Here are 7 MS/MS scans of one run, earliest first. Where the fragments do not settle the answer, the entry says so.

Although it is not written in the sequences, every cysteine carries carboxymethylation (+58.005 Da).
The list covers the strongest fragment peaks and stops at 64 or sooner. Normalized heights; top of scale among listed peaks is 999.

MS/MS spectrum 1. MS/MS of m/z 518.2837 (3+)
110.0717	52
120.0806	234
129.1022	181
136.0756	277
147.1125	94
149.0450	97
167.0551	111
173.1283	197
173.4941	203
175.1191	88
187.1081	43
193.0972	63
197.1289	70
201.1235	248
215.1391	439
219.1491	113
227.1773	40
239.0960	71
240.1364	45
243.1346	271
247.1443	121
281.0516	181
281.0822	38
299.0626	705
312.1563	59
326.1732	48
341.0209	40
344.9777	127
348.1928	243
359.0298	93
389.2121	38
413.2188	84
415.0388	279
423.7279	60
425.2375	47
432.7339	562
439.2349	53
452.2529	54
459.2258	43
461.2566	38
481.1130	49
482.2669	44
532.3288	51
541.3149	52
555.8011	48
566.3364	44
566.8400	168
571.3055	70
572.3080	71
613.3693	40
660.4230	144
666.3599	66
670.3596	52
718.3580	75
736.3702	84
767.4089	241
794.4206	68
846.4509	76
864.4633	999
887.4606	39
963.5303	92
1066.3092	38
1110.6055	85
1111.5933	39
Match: LETVFVPPEKHEK
Est. probability: 0.99
Marked peaks:
110.07 → H immonium
120.08 → F immonium
129.10 → y1-H2O
147.11 → y1
173.13 → internal TV-CO
197.13 → internal VP
201.12 → internal TV
215.14 → a2
219.15 → internal VF-CO
243.13 → b2
247.14 → internal VF
326.17 → b3-H2O
348.19 → internal TVF
413.22 → y3
423.73 → y7-H2O^2
425.24 → b4-H2O
432.73 → y7^2
452.25 → internal PPEK
482.27 → y8^2
541.31 → y4
555.80 → y9^2
572.31 → b5-H2O
670.36 → y5
718.36 → internal PPEKHE
767.41 → y6
846.45 → y7-H2O
864.46 → y7
963.53 → y8
1110.61 → y9

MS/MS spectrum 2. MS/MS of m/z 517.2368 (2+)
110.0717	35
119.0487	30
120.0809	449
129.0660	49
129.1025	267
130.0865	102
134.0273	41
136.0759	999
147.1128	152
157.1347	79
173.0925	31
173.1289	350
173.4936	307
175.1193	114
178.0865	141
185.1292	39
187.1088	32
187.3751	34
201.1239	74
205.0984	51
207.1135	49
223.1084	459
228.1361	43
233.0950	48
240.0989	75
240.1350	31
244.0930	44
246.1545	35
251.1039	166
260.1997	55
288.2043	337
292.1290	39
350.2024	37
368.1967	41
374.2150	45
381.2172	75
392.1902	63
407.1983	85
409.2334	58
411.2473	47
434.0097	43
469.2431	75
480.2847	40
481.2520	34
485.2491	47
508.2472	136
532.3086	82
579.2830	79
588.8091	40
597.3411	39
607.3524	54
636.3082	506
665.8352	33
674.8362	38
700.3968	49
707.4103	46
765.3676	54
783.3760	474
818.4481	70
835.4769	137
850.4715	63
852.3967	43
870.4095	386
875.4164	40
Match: YSFGATCVK
Est. probability: 0.99
Marked peaks:
120.08 → F immonium
129.07 → internal GA
129.10 → y1-H2O
130.09 → y1-NH3
136.08 → Y immonium
147.11 → y1
173.09 → internal AT
205.10 → internal FG
223.11 → a2
233.10 → b2-H2O
251.10 → b2
292.13 → internal SFG
392.19 → y7^2
407.20 → y3
508.25 → y4
579.28 → y5
636.31 → y6
765.37 → y7-H2O
783.38 → y7
852.40 → y8-H2O
870.41 → y8

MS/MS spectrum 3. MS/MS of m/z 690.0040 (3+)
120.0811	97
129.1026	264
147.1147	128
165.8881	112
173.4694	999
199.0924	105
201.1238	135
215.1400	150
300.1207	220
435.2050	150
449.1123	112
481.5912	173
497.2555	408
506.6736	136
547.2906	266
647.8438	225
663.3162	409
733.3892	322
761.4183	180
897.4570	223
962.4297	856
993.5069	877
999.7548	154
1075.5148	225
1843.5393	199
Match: RYDEVPSDLPYQDTTIR
Est. probability: 0.90
Marked peaks:
215.14 → internal TI
300.12 → internal PSD
435.21 → b3
497.26 → y8^2
663.32 → b5
733.39 → y6
962.43 → b8
993.51 → y8
1075.51 → b9

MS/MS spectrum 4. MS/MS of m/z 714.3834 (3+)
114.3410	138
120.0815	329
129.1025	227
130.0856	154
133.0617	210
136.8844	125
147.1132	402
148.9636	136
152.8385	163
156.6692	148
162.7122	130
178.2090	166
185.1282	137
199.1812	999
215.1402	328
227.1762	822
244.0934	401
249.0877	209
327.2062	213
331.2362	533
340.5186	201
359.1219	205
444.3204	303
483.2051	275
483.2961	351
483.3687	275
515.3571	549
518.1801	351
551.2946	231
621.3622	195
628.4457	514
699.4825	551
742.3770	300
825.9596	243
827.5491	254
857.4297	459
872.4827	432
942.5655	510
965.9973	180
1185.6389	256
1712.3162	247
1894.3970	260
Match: IIITGDEDVDQDQALALAIK
Est. probability: 0.99
Marked peaks:
129.10 → y1-H2O
130.09 → y1-NH3
147.11 → y1
185.13 → internal AL
199.18 → a2
215.14 → internal IT
227.18 → b2
244.09 → internal DQ
331.24 → y3
359.12 → internal DQD
444.32 → y4
515.36 → y5
628.45 → y6
699.48 → y7
827.55 → y8
857.43 → b8
942.57 → y9

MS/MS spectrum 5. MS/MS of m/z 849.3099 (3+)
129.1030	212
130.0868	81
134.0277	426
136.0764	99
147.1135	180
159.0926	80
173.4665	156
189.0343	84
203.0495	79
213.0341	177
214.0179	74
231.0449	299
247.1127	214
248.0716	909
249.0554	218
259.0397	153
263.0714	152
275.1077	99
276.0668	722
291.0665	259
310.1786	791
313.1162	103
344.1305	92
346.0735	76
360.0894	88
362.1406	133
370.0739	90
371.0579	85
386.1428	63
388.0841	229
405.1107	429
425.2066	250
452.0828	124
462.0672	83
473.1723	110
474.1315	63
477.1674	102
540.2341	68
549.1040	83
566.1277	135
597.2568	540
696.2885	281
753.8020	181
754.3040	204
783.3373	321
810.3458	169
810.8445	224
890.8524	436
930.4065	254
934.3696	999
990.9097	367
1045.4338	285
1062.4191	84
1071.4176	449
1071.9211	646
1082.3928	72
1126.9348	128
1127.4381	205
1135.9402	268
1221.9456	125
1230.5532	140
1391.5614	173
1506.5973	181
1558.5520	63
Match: NCECLSCIDCGKDFWGDDYK
Est. probability: 0.99
Marked peaks:
129.10 → y1-H2O
130.09 → y1-NH3
136.08 → Y immonium
147.11 → y1
159.09 → W immonium
231.04 → internal SC-H2O
247.11 → internal CL-CO
248.07 → a2
249.06 → internal SC
259.04 → b2-NH3
263.07 → internal CE-CO
275.11 → internal CL
276.07 → b2
291.07 → internal CE
310.18 → y2
344.13 → internal CLS-H2O
362.14 → internal CLS
388.08 → b3-NH3
405.11 → b3
425.21 → y3
452.08 → internal CEC
477.17 → internal SCID
540.23 → y4
549.10 → b4-NH3
566.13 → b4
597.26 → y5
696.29 → y11^2
753.80 → y12^2
754.30 → y12^2 M+1
783.34 → y6
810.35 → y13^2
810.84 → y13^2 M+1
890.85 → y14^2
930.41 → y7
934.37 → y15^2
990.91 → y16^2
1045.43 → y8
1062.42 → y17-H2O^2
1071.42 → y17^2
1071.92 → y17^2 M+1
1126.93 → y18-H2O^2
1127.44 → y18-NH3^2
1135.94 → y18^2
1230.55 → y10
1391.56 → y11
1506.60 → y12

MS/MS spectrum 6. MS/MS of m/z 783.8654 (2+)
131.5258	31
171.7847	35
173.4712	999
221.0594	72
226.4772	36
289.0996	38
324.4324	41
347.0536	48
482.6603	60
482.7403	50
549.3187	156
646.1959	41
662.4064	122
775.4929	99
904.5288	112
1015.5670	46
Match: SCDGNQELLNFLR
Est. probability: 0.90
Marked peaks:
221.06 → a2
549.32 → y4
662.41 → y5
775.49 → y6
904.53 → y7
1015.57 → y8-NH3

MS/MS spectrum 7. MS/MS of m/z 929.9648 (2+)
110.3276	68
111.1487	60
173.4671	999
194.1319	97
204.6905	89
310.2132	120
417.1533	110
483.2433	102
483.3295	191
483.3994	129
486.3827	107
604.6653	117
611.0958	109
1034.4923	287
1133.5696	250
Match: GEETPVIVGSALCALEGR
Est. probability: 0.60
Marked peaks:
310.21 → internal PVI
417.15 → b4
1034.49 → y10
1133.57 → y11

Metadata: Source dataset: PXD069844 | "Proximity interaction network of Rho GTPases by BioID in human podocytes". The sample is from Homo sapiens. Doxycycline-induced BirA-Rho GTPase, 50 uM biotin 16 h, RIPA lysis, streptavidin pulldown, gel stacking band, trypsin digestion, nanoLC 3 h gradient, Orbitrap Fusion HCD, Mascot search. The sample: material: immortalized podocytes, streptavidin pulldown; treatment: BioID bait Rac1; genotype: wild type. The protease used was trypsin. The data come from Orbitrap Fusion.